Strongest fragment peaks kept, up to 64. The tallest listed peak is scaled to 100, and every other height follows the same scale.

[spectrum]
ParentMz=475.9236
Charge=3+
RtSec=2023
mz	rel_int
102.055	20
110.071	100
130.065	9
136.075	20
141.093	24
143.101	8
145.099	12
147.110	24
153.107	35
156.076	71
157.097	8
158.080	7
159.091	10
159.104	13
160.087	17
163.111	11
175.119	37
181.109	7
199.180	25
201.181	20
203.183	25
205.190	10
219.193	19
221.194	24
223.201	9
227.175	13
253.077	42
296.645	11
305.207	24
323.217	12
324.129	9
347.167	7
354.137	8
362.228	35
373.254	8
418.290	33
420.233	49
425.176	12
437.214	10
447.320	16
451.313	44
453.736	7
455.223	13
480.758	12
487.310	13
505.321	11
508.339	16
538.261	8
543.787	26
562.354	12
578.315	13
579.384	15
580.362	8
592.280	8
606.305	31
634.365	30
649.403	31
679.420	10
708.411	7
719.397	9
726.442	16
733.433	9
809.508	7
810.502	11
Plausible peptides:
* (itraq8)-ISEVTHDAIH: confident
PTMs: an iTRAQ 8-plex tag on the N-terminus; Error: -5.4 ppm; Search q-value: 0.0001; Protein: Putative leucine-rich glioma-inactivated protein 1-like (C7M84_006289, A0A3R7MFS1); Organism: Penaeus vannamei; Neutral mass: 1424.749 Da; Cleavage: one end was not made by the enzyme
Ions assigned: [(102.055, "immonium E"), (110.071, "immonium H"), (156.076, "y(1)"), (296.645, "y(5)++"), (324.129, "int. HDA"), (347.167, "y(6)++"), (354.137, "int. THD"), (418.290, "b(1)"), (425.176, "int. THDA"), (437.214, "y(4)-H2O"), (455.223, "y(4)"), (487.310, "b(2)-H2O"), (505.321, "b(2)"), (543.787, "b(7)++"), (592.280, "y(5)"), (634.365, "b(3)"), (733.433, "b(4)")]

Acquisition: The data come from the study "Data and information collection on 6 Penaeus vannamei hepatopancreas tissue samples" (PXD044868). The biological source of the sample is Penaeus vannamei. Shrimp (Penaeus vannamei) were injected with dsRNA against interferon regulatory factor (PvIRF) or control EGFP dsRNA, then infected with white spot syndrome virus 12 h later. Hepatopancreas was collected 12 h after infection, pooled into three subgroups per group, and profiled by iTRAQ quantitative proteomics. Experimental condition: material: hepatopancreas; treatment: white spot syndrome virus infection; time: 12 h post infection. The peptides come from proteins digested with trypsin. The mass spectrometer was Q Exactive HF.